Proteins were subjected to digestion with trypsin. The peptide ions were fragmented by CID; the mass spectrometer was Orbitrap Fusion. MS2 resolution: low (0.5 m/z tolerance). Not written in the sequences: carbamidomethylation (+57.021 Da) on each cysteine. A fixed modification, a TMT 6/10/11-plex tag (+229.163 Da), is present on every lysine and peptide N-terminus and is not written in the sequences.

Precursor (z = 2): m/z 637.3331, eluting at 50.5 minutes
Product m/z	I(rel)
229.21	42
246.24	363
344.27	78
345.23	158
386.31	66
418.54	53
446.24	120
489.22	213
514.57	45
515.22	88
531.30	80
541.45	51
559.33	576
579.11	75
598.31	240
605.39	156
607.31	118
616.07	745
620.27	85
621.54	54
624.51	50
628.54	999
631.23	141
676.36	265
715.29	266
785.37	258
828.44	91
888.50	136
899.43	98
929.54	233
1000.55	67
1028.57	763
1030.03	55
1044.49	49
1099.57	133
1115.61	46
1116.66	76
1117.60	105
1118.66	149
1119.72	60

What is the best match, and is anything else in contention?
1. DTLPENEAR	0.99

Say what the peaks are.
229.21: y2-NH3
246.24: y2
345.23: b1
446.24: b2
489.22: y4
531.30: a3
541.45: b3-H2O
559.33: b3
628.54: prec-H2O 2+
715.29: y6
785.37: b5
828.44: y7
899.43: b6
929.54: y8
1000.55: a7
1028.57: b7
1099.57: b8

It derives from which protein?
non-specific serine/threonine protein kinase (PAPYR_3971, A0ABQ8UL25), residues 195 to 203.

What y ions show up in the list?
y2, y4, y6, y7 and y8.

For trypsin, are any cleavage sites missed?
No missed sites.

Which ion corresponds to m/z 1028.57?
Peak at m/z 1028.57, assigned b7: the first 7 residues (DTLPENE), charge 1+.